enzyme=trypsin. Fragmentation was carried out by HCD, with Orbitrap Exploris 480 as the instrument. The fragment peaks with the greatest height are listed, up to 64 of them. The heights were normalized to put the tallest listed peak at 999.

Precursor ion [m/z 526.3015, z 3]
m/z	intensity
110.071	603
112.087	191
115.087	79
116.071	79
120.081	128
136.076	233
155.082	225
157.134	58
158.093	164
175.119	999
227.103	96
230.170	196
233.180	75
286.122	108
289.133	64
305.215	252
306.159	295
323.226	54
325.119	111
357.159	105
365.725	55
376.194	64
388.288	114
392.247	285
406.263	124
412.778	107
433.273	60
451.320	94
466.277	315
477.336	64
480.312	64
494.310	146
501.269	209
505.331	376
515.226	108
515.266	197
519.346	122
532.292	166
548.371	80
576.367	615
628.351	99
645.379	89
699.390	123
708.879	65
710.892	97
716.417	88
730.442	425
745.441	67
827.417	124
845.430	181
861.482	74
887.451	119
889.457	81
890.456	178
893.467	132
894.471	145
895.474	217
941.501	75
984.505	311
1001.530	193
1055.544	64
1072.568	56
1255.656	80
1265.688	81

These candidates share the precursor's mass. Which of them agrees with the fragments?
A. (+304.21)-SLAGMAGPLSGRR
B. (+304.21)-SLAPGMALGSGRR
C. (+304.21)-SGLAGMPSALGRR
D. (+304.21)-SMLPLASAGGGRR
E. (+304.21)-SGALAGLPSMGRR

B

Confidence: 99%
Assignments: 112.087 imm. R-NH3; 155.082 int PG; 158.093 y1-NH3; 175.119 y1; 286.122 int PGM; 305.215 whole tag; 357.159 int APGM; 392.247 b1; 477.336 a2; 501.269 y10++; 505.331 b2; 515.266 y5-NH3; 532.292 y5; 548.371 a3; 576.367 b3; 628.351 y6-NH3; 645.379 y6; 699.390 y7-NH3; 716.417 y7; 730.442 b5; 861.482 b6; 887.451 y9-NH3; 984.505 y10-NH3; 1001.530 y10; 1055.544 y11-NH3; 1072.568 y11